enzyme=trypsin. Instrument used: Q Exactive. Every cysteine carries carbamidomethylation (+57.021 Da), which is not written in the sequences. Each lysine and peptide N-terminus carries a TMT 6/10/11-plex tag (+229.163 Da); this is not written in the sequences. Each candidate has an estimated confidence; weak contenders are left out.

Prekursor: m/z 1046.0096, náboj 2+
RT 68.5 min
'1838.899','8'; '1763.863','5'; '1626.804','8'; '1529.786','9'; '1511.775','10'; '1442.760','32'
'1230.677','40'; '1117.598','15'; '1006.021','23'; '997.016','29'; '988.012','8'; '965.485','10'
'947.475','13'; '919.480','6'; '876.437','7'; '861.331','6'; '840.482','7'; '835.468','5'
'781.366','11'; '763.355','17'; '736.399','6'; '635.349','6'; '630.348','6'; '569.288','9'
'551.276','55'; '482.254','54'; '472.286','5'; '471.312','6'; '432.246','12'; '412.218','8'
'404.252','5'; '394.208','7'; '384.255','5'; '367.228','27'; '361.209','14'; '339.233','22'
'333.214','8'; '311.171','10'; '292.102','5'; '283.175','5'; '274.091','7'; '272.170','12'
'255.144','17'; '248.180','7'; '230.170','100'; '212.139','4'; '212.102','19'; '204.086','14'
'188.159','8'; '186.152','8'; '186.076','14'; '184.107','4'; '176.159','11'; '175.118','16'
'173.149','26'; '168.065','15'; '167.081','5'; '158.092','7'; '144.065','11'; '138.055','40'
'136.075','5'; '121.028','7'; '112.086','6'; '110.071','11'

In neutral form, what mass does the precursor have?
Multiplying (m/z − 1.00728) by 2 gives a neutral mass of 2090.005 Da.

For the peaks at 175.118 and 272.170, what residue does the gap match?
Difference 97.052, in line with proline (P) (residue mass 97.053).

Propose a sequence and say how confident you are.
  HDS(ph)PDLAPNVTYSLPR, 0.99

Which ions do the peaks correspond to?
175.118 (y1+), 272.170 (y2+), 472.286 (y4+), 635.349 (y5+), 736.399 (y6+), 835.468 (y7+), 1117.598 (y10+), 1230.677 (y11+), 1442.760 (y13+), 367.228 (b1+), 482.254 (b2+), 861.331 (b5+), 158.092 (y1-NH3+), 255.144 (y2-NH3+), 1511.775 (y14-H3PO4+), 1626.804 (y15-H3PO4+), 551.276 (b3-H3PO4+), 763.355 (b5-H3PO4+), 876.437 (b6-H3PO4+), 947.475 (b7-H3PO4+), 339.233 (a1+), 997.016 (precursor-H3PO4++), 184.107 (internal PN-CO), 212.102 (internal PN), 311.171 (internal PNV), 412.218 (internal PNVT), 110.071 (imm H), 112.086 (imm R-NH3), 136.075 (imm Y), 230.170 (tag ion)

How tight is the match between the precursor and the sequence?
The calculated m/z comes out at 1046.0091, for an error of +0.5 ppm.

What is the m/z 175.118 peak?
Peak at m/z 175.118, assigned y1+: the last residue (R), charge 1+.

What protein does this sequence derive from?
BUD13 homolog (BUD13, Q9BRD0), residues 269 to 284.

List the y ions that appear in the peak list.
y1, y2, y4, y5, y6, y7, y10, y11 and y13.